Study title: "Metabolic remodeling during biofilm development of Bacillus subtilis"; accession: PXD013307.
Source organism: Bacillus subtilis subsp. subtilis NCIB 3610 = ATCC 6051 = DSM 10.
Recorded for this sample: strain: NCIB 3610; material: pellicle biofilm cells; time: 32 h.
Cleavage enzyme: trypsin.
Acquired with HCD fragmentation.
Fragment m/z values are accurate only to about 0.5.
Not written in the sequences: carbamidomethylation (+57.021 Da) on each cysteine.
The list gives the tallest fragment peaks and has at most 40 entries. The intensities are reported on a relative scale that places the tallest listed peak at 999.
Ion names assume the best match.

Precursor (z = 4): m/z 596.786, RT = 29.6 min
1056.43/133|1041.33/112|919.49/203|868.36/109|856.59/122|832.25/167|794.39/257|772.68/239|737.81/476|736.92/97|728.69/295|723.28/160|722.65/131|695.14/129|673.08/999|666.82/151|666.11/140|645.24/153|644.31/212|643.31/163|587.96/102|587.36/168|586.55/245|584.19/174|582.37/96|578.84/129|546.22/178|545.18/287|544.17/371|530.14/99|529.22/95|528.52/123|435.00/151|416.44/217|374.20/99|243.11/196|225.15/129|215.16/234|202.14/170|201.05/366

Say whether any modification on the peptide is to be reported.
No, none to report.

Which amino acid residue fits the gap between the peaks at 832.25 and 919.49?
Observed 87.24, residue mass 87.03, matched to serine (S).

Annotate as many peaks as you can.
695.14 [y6] | 832.25 [y7] | 919.49 [y8] | 1056.43 [y9] | 723.28 [y12^2] | 772.68 [y13^2] | 856.59 [y15^2] | 673.08 [b6] | 737.81 [b20^3]

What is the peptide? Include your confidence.
KTEGPCPAVLFQHSHGGQYDR (0.99)

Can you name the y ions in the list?
y6, y7, y8, y9, y12, y13 and y15.